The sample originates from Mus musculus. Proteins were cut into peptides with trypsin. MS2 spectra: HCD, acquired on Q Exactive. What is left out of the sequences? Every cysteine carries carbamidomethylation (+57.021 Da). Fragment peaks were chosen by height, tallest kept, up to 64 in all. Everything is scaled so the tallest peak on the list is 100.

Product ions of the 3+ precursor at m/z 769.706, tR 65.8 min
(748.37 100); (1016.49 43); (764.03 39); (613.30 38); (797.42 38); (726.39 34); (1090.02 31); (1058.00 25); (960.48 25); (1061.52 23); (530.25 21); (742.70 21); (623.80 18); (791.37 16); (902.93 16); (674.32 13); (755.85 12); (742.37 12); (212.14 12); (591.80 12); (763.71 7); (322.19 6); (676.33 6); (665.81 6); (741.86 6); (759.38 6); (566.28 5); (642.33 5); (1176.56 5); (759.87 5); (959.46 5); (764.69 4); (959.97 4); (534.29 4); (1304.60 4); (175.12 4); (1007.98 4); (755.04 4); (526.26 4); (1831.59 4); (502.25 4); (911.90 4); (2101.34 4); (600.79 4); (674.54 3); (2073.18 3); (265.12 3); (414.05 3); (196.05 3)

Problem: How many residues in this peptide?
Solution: A total of 19 residues.

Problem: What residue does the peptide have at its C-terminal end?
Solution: Arginine, R.

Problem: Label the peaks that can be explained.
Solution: 175.12 y1 +R, 526.26 y4 +SYT, 613.30 y5 +S, 726.39 y6 +L, 797.42 y7 +A, 960.48 y8 +Y, 1061.52 y9 +T, 1176.56 y10 +D, 1304.60 y11 +Q, 902.93 y15 2+, 959.46 y16 2+ +I, 1090.02 y18 2+ +M[Oxidation]N, 502.25 b8 2+, 566.28 b9 2+ +Q, 623.80 b10 2+ +D, 674.32 b11 2+ +T, 755.85 b12 2+ +Y, 791.37 b13 2+ +A, 1016.49 b17 2+, 212.14 b2-CH4SO, 665.81 b11-NH3 2+, 1007.98 b17-NH3 2+, 1058.00 b18-H2O 2+, 748.37 precursor-CH4SO 3+, 763.71 precursor-H2O 3+, 764.03 precursor-NH3 3+, 265.12 int(TY)

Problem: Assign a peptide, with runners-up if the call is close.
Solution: KM[Oxidation]NISRQEQDTYALSSYTR (99%)

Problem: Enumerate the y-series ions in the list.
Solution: y1, y4, y5, y6, y7, y8, y9, y10, y11, y15, y16 and y18.